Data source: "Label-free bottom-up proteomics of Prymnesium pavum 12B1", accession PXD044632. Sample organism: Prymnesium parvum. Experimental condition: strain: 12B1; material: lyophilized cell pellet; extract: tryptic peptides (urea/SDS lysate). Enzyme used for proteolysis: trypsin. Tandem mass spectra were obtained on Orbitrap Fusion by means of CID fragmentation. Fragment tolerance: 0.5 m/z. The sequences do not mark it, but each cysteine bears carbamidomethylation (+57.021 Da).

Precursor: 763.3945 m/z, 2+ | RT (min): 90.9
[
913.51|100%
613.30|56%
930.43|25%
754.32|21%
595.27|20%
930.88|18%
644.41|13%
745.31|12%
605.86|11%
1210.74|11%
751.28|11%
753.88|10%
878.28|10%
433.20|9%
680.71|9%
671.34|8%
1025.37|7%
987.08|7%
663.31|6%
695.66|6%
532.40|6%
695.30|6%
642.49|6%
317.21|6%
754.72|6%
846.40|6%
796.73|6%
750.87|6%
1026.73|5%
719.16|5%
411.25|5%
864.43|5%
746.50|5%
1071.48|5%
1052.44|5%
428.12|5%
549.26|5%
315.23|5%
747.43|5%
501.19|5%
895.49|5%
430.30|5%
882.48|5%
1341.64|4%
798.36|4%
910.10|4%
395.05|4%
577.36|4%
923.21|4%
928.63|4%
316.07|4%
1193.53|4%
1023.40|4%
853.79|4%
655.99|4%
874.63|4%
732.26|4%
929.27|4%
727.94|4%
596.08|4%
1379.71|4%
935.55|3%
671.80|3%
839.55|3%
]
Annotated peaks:
y2-H2O	315.23
y3-H2O	430.30
b6-H2O	595.27
b6-H2O iso1	596.08
y11 2+	605.86
b6	613.30
y5	644.41
precursor-H2O 2+	754.32
y7-H2O	798.36
b9-H2O	864.43
b9	882.48
y8-H2O	895.49
y8	913.51
y9	1026.73
y11	1210.74
b13	1379.71
What it could be:
  SIDPSIPTAPVDWK 0.99
Modifications: none
Calculated monoisotopic mass: 1524.7824 Da
Precursor error: -5.2 ppm
Share of listed intensity explained: 48%
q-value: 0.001
Neutral mass: 1524.774 Da
Stretches of unproven order: S1-D3, P4-S5, P7-A9, P10-W13